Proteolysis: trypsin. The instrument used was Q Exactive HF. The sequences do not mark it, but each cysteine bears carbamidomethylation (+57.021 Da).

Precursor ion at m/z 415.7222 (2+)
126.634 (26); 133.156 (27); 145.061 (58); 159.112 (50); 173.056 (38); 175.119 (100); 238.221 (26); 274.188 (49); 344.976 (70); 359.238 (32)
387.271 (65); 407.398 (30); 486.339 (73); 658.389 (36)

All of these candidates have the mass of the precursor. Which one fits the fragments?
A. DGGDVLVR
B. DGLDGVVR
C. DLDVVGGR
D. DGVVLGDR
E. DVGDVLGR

Answer A: DGGDVLVR. Totals of matched b and y ions: 6 for A, 4 for B, 1 for C, 3 for D and 1 for E.

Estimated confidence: 0.99
What each peak is:
ion	m/z
a2	145.061
b2	173.056
y1	175.119
y2	274.188
y3	387.271
y4	486.339
y6	658.389